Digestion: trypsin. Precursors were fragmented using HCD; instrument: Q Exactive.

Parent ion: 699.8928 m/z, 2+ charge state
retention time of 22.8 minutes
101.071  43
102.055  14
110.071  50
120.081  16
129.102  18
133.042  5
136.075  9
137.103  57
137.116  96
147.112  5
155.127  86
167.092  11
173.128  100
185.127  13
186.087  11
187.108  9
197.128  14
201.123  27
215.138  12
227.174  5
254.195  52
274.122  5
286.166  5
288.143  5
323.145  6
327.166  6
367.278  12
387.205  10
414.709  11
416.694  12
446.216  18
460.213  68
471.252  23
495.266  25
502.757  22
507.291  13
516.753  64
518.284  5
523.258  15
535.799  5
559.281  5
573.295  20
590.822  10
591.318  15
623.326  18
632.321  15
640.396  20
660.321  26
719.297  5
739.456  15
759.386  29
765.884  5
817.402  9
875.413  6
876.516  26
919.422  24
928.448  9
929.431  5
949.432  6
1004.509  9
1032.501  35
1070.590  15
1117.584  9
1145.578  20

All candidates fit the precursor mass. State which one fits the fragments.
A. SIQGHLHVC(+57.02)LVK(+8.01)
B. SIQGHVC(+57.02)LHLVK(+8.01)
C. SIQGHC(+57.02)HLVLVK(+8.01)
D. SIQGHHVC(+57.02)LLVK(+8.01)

D; SIQGHHVC(+57.02)LLVK(+8.01). b and y ions matched to peaks: 14 for A, 13 for B, 13 for C and 19 for D.

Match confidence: 99%
Matched peaks: {"101.07": "imm(Q)", "110.07": "imm(H)", "133.04": "imm(C(cam))", "137.12": "y1-H2O", "155.13": "y1", "173.13": "a2", "186.09": "int QG", "201.12": "b2", "227.17": "int LL", "254.20": "y2", "274.12": "int C(+57.02)L", "323.15": "int QGH", "367.28": "y3", "387.21": "int C(+57.02)LL", "460.21": "b8(2+)", "495.27": "a5", "507.29": "y8(2+)", "516.75": "b9(2+)", "523.26": "b5", "535.80": "y9(2+)", "573.30": "b10(2+)", "591.32": "y10-NH3(2+)", "632.32": "a6", "640.40": "y5", "660.32": "b6", "739.46": "y6", "759.39": "b7", "876.52": "y7", "919.42": "b8", "1004.51": "a9", "1032.50": "b9", "1070.59": "y9", "1117.58": "a10", "1145.58": "b10"}